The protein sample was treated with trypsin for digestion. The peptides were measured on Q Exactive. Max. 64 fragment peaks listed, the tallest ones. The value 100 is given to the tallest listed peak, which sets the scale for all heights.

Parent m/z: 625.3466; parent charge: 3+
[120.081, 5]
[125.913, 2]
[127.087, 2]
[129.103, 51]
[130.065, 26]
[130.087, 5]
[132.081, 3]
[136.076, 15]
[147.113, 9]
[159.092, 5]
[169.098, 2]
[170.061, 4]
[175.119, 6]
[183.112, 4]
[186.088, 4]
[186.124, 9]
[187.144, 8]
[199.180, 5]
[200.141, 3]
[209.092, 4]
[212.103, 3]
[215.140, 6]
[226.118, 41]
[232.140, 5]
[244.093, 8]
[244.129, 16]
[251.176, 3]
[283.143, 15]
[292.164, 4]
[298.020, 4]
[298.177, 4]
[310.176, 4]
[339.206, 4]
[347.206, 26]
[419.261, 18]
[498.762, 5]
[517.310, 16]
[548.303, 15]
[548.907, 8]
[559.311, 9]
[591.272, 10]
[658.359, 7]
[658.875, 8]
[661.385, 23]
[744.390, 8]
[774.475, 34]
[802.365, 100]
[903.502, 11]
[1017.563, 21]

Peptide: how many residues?
17 residues long.

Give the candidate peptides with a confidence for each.
N(+0.98)KTTIANINELIEGSKK - 95%

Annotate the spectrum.
129.103 is y(1)-H2O+, 226.118 is b(2)-H2O+, 774.475 is y(7)+, 661.385 is y(6)+, 1017.563 is y(9)+, 419.261 is y(4)+, 244.129 is b(2)+, 548.303 is y(5)+, 903.502 is y(8)+, 559.311 is b(5)+, 147.113 is y(1)+, 744.390 is b(7)+, 658.359 is y(12)++, 130.087 is y(1)-NH3+

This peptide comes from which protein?
Merozoite surface protein 1 (MSP1, Q8I0U8), residues 260 to 276.